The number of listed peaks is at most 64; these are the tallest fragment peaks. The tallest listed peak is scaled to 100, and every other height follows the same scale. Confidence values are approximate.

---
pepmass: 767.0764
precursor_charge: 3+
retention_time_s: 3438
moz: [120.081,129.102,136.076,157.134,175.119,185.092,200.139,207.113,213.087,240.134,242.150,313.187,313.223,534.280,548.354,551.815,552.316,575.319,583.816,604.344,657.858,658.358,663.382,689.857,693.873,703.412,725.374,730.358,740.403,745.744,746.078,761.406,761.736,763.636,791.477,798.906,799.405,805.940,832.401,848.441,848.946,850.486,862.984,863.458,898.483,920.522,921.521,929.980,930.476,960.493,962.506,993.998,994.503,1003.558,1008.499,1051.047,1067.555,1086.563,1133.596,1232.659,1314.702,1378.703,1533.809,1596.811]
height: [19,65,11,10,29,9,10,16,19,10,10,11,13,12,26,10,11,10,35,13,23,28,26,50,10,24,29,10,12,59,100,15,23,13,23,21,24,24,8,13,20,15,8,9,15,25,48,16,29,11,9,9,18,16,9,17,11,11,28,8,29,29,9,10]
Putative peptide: KAIQYVFAPDVM[Oxidation]EKDFLLR, 99%
Mods: oxidation on M12 | Chemical formula: C107H167N25O29S | Backbone bonds with an ion: 14 of 18 | Protein's organism: Caenorhabditis elegans | Neutral mass: 2298.207 Da
Fragment ions:
120.081: imm(F)
136.076: imm(Y)
175.119: y1
185.092: internal PD-CO
200.139: b2
213.087: internal PD
242.150: internal IQ
313.187: internal AIQ
313.223: b3
534.280: y8^2+
548.354: y4
551.815: y9-CH4SO^2+
552.316: y9-CH4SO^2+ M+1
583.816: y9^2+
604.344: b5
657.858: y11-CH4SO^2+
658.358: y11-CH4SO^2+ M+1
663.382: y5
689.857: y11^2+
703.412: b6
725.374: y12^2+
745.744: p-CH4SO^3+
746.078: p-CH4SO^3+ M+1
761.406: p-NH3^3+
761.736: p-NH3^3+ M+1
791.477: y6
798.906: y13^2+
799.405: y13^2+ M+1
848.441: y14^2+
848.946: y14^2+ M+1
850.486: b7
920.522: y7
921.521: b8
929.980: y15^2+
930.476: y15^2+ M+1
993.998: y16^2+
994.503: y16^2+ M+1
1003.558: y8-CH4SO
1067.555: y8
1133.596: b10
1232.659: b11
1314.702: y11-CH4SO
1378.703: y11
1596.811: y13

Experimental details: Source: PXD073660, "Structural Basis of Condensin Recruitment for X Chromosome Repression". In terms of species, the sample is from Caenorhabditis elegans. Recorded for this sample: treatment: BS3 cross-linking; dose: 0.5 mM BS3; extract: in-gel trypsin digest of cross-linked bands. The digestion used trypsin. What were the spectra measured on? Orbitrap Ascend.